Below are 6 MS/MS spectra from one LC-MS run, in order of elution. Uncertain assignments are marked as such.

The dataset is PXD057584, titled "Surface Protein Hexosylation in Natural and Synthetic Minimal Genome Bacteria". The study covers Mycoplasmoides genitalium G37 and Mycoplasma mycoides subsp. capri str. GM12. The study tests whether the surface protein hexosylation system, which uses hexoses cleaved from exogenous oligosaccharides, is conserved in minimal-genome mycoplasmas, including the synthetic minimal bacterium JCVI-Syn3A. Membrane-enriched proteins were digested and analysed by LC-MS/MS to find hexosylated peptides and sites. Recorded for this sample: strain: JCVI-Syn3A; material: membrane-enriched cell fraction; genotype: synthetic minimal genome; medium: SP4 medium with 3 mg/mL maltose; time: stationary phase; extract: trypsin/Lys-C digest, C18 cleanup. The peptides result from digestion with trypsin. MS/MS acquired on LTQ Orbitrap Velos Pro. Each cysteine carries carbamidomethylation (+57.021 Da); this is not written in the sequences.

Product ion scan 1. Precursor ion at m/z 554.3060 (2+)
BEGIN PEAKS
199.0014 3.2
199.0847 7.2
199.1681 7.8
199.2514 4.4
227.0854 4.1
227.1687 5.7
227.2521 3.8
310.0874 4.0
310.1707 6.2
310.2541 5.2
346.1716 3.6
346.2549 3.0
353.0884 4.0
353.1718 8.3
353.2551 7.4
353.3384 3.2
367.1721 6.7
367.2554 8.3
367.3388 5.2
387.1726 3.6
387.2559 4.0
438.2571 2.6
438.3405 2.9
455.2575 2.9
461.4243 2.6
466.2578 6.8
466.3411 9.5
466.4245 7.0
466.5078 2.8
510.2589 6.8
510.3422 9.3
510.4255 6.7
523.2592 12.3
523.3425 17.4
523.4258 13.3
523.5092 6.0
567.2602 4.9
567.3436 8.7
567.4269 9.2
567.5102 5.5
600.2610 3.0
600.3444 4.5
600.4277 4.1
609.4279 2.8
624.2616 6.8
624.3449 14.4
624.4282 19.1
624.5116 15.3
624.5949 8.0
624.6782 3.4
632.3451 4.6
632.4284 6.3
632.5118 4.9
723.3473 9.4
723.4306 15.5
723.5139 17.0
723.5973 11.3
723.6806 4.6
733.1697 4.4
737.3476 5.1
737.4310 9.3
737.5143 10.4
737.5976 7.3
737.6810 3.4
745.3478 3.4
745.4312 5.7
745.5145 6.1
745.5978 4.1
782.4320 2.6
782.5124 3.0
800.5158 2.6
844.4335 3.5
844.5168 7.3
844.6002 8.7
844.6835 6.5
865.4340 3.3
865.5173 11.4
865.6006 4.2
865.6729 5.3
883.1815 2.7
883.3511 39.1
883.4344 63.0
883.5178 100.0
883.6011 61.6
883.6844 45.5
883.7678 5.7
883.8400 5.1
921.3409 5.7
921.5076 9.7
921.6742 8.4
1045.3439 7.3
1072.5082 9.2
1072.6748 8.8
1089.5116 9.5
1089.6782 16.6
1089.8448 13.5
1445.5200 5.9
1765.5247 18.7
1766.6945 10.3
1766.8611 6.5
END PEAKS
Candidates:
1) ELQITGVGYK: 0.75
2) anything else: 0.25
Interpreted peaks: y_2 +YK = 310.1707; y_4 +VG = 466.2578; y_6 +TG = 624.3449; y_7 +I = 737.4310; b_3-H2O = 353.1718; b_7-H2O = 723.4306

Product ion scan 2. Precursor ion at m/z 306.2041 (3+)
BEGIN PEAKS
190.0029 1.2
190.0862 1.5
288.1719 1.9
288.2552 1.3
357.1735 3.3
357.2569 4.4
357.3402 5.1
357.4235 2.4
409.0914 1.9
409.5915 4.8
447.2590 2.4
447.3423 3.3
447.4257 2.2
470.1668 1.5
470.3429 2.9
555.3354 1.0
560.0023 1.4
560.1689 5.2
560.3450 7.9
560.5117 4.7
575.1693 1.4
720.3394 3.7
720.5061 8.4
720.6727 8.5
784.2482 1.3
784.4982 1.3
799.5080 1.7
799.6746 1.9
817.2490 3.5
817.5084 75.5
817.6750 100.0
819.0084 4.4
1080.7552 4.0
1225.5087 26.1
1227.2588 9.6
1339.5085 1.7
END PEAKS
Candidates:
1) VPLHLPLK: 0.90
Mods: none; Formula: C45H77N11O9
Interpreted peaks: y_3 +PLK = 357.2569; y_4 +L = 470.3429; y_7 +PLH = 817.5084; b_4 = 447.2590; b_5 +L = 560.3450

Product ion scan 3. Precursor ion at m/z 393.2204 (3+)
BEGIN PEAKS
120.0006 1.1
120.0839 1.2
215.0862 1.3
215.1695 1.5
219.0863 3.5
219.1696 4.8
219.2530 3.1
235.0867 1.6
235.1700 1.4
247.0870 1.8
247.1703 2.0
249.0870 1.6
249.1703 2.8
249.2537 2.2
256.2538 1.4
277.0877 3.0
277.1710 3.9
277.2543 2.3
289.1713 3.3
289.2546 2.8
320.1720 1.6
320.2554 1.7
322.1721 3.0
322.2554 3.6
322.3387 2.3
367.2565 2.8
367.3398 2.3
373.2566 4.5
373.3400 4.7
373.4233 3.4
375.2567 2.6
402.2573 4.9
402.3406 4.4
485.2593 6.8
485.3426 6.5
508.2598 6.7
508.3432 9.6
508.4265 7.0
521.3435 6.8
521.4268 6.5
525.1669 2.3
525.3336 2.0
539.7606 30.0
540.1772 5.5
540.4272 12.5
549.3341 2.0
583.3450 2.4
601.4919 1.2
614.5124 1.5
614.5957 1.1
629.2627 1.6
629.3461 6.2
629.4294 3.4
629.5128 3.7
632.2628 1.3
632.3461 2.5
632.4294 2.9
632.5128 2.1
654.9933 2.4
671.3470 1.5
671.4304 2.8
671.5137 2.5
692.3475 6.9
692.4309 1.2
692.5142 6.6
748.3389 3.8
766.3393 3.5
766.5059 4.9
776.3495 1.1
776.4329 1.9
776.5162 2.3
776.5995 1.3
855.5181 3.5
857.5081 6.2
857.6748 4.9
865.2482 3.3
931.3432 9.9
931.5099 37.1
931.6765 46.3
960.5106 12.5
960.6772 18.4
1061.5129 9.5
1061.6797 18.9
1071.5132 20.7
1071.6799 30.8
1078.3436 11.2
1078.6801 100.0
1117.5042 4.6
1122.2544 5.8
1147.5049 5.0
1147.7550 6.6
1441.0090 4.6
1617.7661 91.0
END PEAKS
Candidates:
1) VFRPEFLNR: 0.90
Mods: none; Formula: C55H84N16O13
Interpreted peaks: y_2 +NR = 289.1713; y_3 +L = 402.2573; y_4 +F = 549.3341; b_5 = 629.3461; b_6 +F = 776.4329; a_3 = 375.2567; imm F = 120.0839

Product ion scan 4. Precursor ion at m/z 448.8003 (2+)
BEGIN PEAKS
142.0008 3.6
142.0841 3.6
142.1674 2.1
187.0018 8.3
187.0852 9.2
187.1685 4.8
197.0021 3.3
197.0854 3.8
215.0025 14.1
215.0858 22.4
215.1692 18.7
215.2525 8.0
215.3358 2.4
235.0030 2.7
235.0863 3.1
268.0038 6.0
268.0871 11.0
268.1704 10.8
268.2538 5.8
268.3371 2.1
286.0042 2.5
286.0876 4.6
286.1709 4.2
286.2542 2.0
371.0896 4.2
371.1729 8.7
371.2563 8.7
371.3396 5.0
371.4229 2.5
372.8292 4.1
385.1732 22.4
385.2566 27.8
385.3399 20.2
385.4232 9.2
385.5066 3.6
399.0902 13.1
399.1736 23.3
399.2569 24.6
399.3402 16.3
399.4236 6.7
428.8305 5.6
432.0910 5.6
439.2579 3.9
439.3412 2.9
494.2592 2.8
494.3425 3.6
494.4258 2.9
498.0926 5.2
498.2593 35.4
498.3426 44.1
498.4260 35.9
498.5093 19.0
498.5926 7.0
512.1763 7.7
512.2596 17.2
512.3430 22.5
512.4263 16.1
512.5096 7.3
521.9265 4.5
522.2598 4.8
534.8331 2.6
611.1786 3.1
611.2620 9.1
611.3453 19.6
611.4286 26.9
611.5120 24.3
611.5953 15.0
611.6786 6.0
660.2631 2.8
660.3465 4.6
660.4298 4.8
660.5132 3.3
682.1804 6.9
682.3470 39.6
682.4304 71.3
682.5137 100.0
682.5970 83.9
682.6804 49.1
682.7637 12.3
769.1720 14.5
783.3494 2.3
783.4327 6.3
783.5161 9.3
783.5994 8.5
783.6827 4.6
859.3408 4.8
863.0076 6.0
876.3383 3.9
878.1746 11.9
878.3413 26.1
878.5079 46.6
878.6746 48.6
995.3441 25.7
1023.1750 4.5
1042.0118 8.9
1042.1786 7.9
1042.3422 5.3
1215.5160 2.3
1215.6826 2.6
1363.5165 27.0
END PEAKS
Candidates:
1) ITAILPLR: 0.90
Mods: none; Formula: C42H77N11O10
Interpreted peaks: y_3 +PLR = 385.2566; y_4 +L = 498.3426; y_5 +I = 611.4286; y_7 +TA = 783.5161; b_3 +ITA = 286.1709; b_4 +I = 399.2569; b_5 +L = 512.3430; b_3-H2O = 268.1704; b_5-H2O = 494.3425

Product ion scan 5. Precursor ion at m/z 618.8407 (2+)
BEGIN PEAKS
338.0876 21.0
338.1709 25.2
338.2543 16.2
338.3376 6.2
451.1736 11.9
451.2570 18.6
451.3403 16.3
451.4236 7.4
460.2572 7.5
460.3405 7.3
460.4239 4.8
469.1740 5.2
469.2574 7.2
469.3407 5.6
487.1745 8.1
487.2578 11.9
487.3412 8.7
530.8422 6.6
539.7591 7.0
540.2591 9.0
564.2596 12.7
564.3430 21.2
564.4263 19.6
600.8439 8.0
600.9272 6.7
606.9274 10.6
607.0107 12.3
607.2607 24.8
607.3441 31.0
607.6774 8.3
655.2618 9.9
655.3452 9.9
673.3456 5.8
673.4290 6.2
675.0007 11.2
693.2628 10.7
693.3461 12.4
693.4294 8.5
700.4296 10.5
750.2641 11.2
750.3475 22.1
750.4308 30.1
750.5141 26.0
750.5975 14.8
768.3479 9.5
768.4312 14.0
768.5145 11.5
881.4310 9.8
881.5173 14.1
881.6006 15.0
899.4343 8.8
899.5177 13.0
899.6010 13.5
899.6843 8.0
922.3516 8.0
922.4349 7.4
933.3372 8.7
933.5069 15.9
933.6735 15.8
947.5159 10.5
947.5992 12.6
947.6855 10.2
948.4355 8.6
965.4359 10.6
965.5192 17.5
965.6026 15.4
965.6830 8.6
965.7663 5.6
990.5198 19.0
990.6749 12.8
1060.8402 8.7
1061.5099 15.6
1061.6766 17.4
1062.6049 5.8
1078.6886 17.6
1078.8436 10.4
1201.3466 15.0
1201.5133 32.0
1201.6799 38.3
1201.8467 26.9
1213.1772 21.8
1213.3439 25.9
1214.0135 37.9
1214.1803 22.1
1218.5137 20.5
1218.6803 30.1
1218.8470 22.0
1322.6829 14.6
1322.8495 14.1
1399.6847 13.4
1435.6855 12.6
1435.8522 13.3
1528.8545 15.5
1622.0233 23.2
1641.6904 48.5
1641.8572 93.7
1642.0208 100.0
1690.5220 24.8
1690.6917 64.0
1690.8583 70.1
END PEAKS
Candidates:
1) KQVMEGILYR: 0.60
2) anything else: 0.40
Interpreted peaks: y_2 +YR = 338.1709; y_3 +L = 451.2570; y_4 +I = 564.3430; y_6 +EG = 750.4308; y_7 +M = 881.4310; b_4 = 487.2578; b_6 +EG = 673.3456; b_8 +IL = 899.5177; b_9 +Y = 1062.6049; b_4-H2O = 469.2574; b_6-H2O = 655.3452; b_7-H2O = 768.4312; b_8-H2O = 881.5173

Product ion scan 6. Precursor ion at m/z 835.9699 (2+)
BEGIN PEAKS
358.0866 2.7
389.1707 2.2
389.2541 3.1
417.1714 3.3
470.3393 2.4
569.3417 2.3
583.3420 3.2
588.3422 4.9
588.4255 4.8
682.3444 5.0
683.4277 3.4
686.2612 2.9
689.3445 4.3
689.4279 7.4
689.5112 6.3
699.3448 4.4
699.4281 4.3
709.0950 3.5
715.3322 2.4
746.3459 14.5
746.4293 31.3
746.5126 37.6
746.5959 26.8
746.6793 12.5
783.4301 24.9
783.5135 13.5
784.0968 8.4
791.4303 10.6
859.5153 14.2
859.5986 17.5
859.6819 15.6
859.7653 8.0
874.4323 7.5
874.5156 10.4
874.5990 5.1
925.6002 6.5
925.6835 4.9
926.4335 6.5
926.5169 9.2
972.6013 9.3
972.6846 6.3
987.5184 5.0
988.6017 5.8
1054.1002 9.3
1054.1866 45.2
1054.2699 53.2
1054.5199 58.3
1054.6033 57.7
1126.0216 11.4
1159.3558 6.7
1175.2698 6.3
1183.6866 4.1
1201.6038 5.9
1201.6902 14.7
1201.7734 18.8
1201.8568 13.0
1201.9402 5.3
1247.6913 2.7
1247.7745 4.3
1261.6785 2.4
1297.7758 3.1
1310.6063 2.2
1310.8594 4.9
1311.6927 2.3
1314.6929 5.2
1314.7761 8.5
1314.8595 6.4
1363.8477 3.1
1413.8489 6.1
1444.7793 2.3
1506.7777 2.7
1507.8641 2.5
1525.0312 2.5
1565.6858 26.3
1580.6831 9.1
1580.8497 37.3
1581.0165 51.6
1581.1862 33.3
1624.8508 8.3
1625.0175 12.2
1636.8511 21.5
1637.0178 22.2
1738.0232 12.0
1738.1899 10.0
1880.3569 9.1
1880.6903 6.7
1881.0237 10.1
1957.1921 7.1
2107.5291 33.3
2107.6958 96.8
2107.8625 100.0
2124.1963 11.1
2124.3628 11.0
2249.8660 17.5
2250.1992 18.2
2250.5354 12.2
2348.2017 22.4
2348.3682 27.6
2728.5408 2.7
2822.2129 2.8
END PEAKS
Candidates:
1) LNEINDLLGTNLTIK: 0.90
Mods: none; Formula: C73H127N19O25
Interpreted peaks: y_6 = 689.4279; y_7 +G = 746.4293; y_8 +L = 859.5153; y_9 +L = 972.6013; y_11 +ND = 1201.6902; y_12 +I = 1314.7761; b_6 = 699.3448; y_11-H2O = 1183.6866; y_12-NH3 = 1297.7758; b_14-H2O = 1506.7777; b_14-NH3 = 1507.8641